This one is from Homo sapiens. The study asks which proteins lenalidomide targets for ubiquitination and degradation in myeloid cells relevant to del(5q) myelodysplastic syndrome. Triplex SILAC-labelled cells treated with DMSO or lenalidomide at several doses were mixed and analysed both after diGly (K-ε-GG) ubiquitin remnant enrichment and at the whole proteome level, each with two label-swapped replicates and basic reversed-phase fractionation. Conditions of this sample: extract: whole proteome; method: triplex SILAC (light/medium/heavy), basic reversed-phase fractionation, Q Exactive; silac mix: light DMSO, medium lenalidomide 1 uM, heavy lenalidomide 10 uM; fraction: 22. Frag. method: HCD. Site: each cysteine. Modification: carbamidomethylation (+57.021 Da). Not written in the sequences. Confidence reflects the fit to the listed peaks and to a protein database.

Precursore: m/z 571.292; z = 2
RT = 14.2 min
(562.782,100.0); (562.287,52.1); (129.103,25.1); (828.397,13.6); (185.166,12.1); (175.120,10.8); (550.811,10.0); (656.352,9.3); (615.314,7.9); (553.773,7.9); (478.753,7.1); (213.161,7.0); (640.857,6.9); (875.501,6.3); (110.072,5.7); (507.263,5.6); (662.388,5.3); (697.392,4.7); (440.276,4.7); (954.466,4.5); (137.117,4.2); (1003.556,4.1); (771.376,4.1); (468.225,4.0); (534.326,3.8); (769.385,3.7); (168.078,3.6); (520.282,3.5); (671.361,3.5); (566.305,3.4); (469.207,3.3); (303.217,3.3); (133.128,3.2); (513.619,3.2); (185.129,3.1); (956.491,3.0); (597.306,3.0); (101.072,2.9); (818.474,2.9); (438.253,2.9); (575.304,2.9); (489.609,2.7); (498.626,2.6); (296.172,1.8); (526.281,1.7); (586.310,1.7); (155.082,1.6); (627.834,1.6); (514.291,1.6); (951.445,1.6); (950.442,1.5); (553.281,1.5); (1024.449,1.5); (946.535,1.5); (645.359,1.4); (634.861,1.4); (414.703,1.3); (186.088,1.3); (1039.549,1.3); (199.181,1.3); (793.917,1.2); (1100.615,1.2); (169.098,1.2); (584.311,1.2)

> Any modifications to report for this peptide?
No modifications to list.

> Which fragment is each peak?
101.072 a_1 | 110.072 Imm-H | 168.078 b_2-H2O | 175.120 y_1 | 186.088 b_2 | 296.172 b_3-H2O | 303.217 y_2 | 414.703 y_7^2+ | 440.276 y_3 | 468.225 b_5-H2O | 469.207 b_5-NH3 | 478.753 y_8^2+ | 507.263 y_9^2+ | 562.287 precursor-H2O^2+ | 562.782 precursor-NH3^2+ | 656.352 y_5 | 771.376 y_6 | 828.397 y_7 | 950.442 b_9-NH3 | 951.445 b_9-NH3 isotope | 956.491 y_8

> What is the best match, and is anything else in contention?
QGKGDSEHKR 99%

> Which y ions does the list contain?
y1, y2, y3, y5, y6, y7, y8 and y9.